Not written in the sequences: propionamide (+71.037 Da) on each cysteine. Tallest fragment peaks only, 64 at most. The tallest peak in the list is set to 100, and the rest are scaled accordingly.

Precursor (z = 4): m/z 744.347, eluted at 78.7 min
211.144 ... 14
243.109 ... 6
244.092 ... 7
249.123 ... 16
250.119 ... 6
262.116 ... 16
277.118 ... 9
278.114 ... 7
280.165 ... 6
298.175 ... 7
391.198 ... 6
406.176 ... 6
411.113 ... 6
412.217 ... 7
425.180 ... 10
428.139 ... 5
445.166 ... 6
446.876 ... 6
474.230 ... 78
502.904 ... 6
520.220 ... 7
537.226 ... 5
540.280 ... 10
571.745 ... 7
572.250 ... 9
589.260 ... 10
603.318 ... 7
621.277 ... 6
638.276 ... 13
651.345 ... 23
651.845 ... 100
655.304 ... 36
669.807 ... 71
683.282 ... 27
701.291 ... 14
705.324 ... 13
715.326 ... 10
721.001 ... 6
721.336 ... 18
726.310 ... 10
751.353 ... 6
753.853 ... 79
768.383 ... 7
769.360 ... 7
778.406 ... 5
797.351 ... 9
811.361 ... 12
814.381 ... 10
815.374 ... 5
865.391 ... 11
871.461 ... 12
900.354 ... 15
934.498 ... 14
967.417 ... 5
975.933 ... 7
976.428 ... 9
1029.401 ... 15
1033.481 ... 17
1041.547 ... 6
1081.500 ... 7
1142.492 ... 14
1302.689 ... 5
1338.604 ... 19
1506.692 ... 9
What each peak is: int LP (211.144), int NQ (243.109), int QD (244.092), a2 (249.123), int NY-CO (250.119), int FN (262.116), b2 (277.118), int NY (278.114), int PLS-H2O (280.165), int PLS (298.175), int NYL (391.198), b3-H2O (406.176), int PLSN (412.217), int FNY (425.180), int SNQD (445.166), y11^3 (446.876), y4 (474.230), y13^3 (502.904), b4-H2O (520.220), int PLSNQ (540.280), y9^2 (571.745), int FFNY (572.250), y5 (589.260), y10^2 (621.277), int PLSNQD (655.304), y11^2 (669.807), b5-H2O (683.282), b5 (701.291), y12^2 (705.324), y19^3 (721.001), y6 (726.310), y13^2 (753.853), b6-NH3 (797.351), y14^2 (811.361), b6 (814.381), y7 (900.354), y17-NH3^2 (967.417), y17^2 (975.933), y17^2 isotope (976.428), y8 (1029.401), y9 (1142.492), y11 (1338.604), y13 (1506.692)
Call: EFFNYLPLSNQDPAPVLECHDPSDR - secure
Chemical formula: C132H192N34O43S; Share of listed intensity explained: 69%; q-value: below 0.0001; Protein's organism: Bos taurus; Neutral mass: 2973.359 Da; Order taken from the database: E1-F2, F3-Y5, P7-L8, S9-Q11, P22-R25

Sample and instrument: The sample material stems from Bos taurus. Conditions of this sample: strain: German Holstein; material: kidney cortex and medulla; medium: total mixed ration, 15% crude protein. The enzyme used for digestion was trypsin. The mass spectrometer was Q Exactive HF.